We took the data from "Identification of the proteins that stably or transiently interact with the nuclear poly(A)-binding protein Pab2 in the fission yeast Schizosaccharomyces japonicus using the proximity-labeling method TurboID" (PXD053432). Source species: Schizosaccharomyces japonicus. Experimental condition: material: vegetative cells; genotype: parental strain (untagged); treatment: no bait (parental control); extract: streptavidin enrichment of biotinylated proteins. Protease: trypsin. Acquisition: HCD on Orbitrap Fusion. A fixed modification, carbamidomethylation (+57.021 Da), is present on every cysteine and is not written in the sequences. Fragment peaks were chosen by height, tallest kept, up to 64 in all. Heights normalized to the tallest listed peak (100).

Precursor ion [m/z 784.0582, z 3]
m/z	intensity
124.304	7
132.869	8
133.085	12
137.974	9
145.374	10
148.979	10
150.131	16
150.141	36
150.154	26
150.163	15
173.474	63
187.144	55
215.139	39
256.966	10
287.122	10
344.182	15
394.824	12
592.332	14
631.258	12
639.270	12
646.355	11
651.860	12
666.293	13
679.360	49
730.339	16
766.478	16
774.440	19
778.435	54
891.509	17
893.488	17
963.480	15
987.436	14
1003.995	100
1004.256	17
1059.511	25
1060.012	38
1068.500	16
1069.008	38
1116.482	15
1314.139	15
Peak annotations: [(592.33, "y6"), (679.36, "y7"), (778.44, "y8"), (891.51, "y9"), (1004.00, "y18(2+)"), (1068.50, "y19(2+)"), (215.14, "b2"), (344.18, "b3"), (730.34, "b12(2+)"), (1059.51, "y19-18(2+)"), (1060.01, "y19-17(2+)"), (187.14, "a2"), (1069.01, "y19(2+) isotope")]
Rank 1: TLEPEFHQAYNELVSSLGTSK (90%)
Formula: C104H160N26O36
Precursor error: +1.7 ppm
Explained intensity: 52%
Protein match: Glutamate dehydrogenase (gdh1, B6K3S5)
Location: 7-27
Order not fixed by the main ion series: T1-L2, P4-E12, S16-K21